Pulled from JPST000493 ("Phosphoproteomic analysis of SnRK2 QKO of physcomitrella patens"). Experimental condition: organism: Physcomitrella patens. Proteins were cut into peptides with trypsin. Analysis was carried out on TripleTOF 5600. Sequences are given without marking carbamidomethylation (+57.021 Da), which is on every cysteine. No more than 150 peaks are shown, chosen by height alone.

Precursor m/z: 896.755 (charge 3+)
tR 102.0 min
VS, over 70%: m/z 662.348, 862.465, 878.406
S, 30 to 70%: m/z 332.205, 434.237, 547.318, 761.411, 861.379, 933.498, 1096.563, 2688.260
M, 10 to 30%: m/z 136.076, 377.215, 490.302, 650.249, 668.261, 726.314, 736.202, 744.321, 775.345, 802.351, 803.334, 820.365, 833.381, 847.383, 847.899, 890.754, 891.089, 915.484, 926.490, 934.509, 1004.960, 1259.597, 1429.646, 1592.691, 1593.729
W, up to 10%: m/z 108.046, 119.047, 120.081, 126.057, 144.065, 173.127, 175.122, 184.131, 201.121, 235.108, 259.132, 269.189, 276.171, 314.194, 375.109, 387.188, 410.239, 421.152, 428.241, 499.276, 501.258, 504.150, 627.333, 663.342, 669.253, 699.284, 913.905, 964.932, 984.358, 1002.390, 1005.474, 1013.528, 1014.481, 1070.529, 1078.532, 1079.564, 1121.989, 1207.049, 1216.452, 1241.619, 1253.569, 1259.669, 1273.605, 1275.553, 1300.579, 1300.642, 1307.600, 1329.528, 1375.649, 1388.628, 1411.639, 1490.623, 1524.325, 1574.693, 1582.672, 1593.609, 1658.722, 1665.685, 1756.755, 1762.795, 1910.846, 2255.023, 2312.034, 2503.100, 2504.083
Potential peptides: {"SIVGAAQDAISGDDEYYATVDLGTTR": 0.99}
Mods: none
Elemental formula: C114H178N30O45
Cleavages seen: 17 of 25
Observed mass: 2687.243 Da
Order not fixed by the main ion series: S1-I2, V3-A5, A6-I10
Interpreted peaks:
* 136.076 = immonium Y
* 173.127 = a2
* 175.122 = y1
* 201.121 = b2
* 235.108 = internal YA
* 276.171 = y2
* 377.215 = y3
* 387.188 = internal DAIS
* 410.239 = b5-H2O
* 428.241 = b5
* 434.237 = y4
* 547.318 = y5
* 662.348 = y6
* 761.411 = y7
* 862.465 = y8
* 890.754 = p-H2O 3+
* 891.089 = p-H2O 3+ isotope
* 915.484 = y9-H2O
* 926.490 = b10
* 933.498 = y9
* 934.509 = y9 isotope
* 964.932 = y18-H2O 2+
* 1013.528 = b11
* 1070.529 = b12
* 1078.532 = y10-H2O
* 1096.563 = y10
* 1121.989 = y21-H2O 2+
* 1241.619 = y11-H2O
* 1300.579 = b14
* 1411.639 = b15-H2O
* 1429.646 = b15
* 1574.693 = b16-H2O
* 1592.691 = b16
* 1658.722 = y15-NH3
* 1762.795 = y16
* 1910.846 = b19-NH3
* 2255.023 = b22
* 2312.034 = b23
* 2688.260 = p